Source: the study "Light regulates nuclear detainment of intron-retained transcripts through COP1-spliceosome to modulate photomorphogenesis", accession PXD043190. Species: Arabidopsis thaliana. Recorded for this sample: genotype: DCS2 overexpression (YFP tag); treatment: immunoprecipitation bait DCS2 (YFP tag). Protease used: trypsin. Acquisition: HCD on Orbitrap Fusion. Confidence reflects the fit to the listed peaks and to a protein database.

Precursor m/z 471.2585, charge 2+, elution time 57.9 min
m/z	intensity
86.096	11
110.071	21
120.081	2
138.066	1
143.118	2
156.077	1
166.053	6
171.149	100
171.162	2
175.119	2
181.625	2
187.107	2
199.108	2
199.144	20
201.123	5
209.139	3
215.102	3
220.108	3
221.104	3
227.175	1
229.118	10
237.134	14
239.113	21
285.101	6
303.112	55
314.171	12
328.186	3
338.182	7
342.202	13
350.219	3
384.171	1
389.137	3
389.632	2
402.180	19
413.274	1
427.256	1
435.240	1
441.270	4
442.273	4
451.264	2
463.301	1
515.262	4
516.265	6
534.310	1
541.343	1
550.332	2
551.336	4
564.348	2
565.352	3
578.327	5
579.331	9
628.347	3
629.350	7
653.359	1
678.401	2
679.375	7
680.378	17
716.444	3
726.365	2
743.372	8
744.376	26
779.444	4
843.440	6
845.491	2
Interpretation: VVDLIVHM(+15.99)
Match probability: 0.99
Error: -2.9 ppm | Share of listed intensity explained: 73% | Bonds covered: 6 of 7 | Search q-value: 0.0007 | Neutral mass: 940.502 Da | Termini: one end was not made by the enzyme | Residues whose order the peaks leave open: none
Assignments: y1 at 166.053 | y2 at 303.112 | y3 at 402.180 | y4 at 515.262 | y5 at 628.347 | y6 at 743.372 | b2 at 199.144 | b3 at 314.171 | b4 at 427.256 | y2-CH4SO at 239.113 | y2-H2O at 285.101 | y3-CH4SO at 338.182 | y3-H2O at 384.171 | y4-CH4SO at 451.264 | y5-CH4SO at 564.348 | y6-CH4SO at 679.375 | a2 at 171.149 | internal VD-CO at 187.107 | internal DL-CO at 201.123 | internal VH-CO at 209.139 | internal VD at 215.102 | internal LI at 227.175 | internal DL at 229.118 | internal VH at 237.134 | internal VDL at 328.186 | internal DLI at 342.202 | internal IVH at 350.219 | internal VDLI at 441.270 | internal LIVH at 463.301 | immonium L/I at 86.096 | immonium H at 110.071